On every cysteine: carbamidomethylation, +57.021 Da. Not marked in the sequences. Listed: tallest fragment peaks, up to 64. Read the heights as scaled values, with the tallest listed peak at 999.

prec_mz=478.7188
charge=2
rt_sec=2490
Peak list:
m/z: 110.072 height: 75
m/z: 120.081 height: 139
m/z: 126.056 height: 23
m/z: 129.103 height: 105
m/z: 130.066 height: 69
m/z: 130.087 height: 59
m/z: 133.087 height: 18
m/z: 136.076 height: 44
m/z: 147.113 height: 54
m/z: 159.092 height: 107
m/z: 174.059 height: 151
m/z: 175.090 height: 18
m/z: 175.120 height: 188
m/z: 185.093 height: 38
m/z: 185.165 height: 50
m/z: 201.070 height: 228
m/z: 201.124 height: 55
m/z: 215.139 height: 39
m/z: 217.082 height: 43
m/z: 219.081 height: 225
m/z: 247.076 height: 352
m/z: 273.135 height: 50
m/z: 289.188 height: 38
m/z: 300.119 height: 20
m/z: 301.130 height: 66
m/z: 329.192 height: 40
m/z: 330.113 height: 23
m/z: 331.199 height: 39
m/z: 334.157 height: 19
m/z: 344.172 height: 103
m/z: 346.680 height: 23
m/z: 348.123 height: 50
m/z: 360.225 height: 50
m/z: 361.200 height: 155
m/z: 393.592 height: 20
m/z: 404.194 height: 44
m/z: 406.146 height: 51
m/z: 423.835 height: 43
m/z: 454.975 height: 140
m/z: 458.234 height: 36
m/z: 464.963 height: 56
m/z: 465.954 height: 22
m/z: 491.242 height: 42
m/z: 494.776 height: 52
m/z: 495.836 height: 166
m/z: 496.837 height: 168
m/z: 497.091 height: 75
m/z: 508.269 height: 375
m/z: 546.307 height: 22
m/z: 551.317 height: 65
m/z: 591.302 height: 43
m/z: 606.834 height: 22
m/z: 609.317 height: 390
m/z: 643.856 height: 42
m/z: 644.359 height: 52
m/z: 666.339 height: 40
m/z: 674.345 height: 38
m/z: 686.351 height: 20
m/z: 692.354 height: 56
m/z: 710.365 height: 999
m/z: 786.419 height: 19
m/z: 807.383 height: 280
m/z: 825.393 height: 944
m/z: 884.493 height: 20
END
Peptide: MDTTFWR (high, 99%)
PTMs: none | Formula: C43H61N11O12S | Precursor error: +0.9 ppm | Intensity explained: 65% | Precursor neutral mass: 955.423 Da
Peak assignments: y1 (175.120), y2 (361.200), y3 (508.269), y4 (609.317), y5 (710.365), y6 (825.393), b2 (247.076), b3 (348.123), y2-NH3 (344.172), y3-NH3 (491.242), y4-H2O (591.302), y5-H2O (692.354), y5-H2O^2 (346.680), y6-H2O (807.383), y6-H2O^2 (404.194), b3-H2O (330.113), a2 (219.081), DT internal (217.082), FW internal (334.157), F immonium (120.081), W immonium (159.092)

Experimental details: Sample source (organism): Homo sapiens. Fragmentation used: HCD.